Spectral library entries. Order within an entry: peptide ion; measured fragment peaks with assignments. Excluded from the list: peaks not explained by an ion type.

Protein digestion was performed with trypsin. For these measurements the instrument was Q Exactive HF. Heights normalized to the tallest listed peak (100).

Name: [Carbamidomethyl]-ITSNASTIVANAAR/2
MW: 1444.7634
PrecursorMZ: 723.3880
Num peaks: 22
175.118 7 y1
202.081 4 int(SN)
244.165 26 a2
254.149 16 b2-18
272.159 29 b2
273.118 5 int(SNA)
317.192 5 y3
341.181 8 b3-18
431.233 5 y4
455.222 5 b4-18
473.236 4 b4
502.272 16 y5
544.272 23 b5
601.342 27 y6
714.419 19 y7
815.473 20 y8
902.501 50 y9
973.541 20 y10
1087.585 29 y11
1174.612 100 y12
1258.640 13 y13-17
1275.672 37 y13
Probability: 0.85

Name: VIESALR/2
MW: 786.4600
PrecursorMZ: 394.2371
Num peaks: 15
158.093 3 y1-17
175.119 21 y1
185.164 61 a2
213.160 9 b2
215.138 2 int(IE-28)
243.133 3 int(IE)
270.108 3 int(ESA-18)
271.176 3 y2-17
288.117 3 int(ESA)
288.204 4 y2
359.239 2 y3
446.273 32 y4
557.305 14 y5-18
575.312 100 y5
688.397 24 y6
Probability: 0.99

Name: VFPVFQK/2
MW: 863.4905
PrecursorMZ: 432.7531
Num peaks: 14
169.133 37 int(PV-28)
197.128 36 int(PV)
219.149 100 a2
247.143 18 b2
257.160 17 y2-18
258.144 23 y2-17
275.170 17 y2
276.134 22 int(FQ)
309.683 38 y5^2
344.195 22 b3
422.239 71 y3
472.255 6 int(PVFQ)
521.307 26 y4
618.359 80 y5
Probability: 0.98